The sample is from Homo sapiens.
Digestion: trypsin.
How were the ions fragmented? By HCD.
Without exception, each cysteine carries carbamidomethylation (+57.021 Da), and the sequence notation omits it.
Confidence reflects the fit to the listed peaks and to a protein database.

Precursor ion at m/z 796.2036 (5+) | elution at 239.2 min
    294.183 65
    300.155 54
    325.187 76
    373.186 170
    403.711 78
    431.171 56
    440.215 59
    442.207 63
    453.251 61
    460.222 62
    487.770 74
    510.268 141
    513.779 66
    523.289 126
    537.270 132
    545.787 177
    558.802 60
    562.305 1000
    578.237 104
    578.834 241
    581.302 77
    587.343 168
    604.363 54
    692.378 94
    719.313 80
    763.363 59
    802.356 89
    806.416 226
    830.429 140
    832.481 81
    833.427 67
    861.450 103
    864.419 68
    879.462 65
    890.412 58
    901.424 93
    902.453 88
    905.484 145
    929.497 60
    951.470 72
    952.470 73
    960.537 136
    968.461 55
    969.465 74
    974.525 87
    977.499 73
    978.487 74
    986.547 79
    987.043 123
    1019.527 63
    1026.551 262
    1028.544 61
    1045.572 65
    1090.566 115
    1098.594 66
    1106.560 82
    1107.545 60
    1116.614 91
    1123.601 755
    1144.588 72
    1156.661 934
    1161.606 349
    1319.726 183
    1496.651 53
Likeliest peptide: PLHSSGINVNAAPFQSMQTVFNMNAPVPPVNEPETLK isolated at M+1
Confidence in the match: 0.85
Calculated mass: 3974.9659 Da
Explained intensity: 55%
Bond coverage: 12 of 36
Protein match: Caprin-1 (CAPRIN1, Q14444)
Position in protein: 500-536
Organism: Homo sapiens
Observed mass: 3975.982 Da (M+1 peak)
Order not shown by the fragments: P1-I7, P13-A25, P26-V27, N31-E32, P33-K37
Interpreted peaks:
587.343 y5
830.429 y7
929.497 y8
1026.551 y9
513.779 y9²⁺
1123.601 y10
562.305 y10²⁺
1319.726 y12
692.378 b7
806.416 b8
403.711 b8²⁺
905.484 b9
453.251 b9²⁺
1019.527 b10
510.268 b10²⁺
1090.566 b11
545.787 b11²⁺
1161.606 b12
581.302 b12²⁺
537.270 b11-NH3²⁺
1144.588 b12-NH3
294.183 internal PVP
373.186 internal PFQ
431.171 internal NMNA
440.215 internal PVNE
460.222 internal PFQS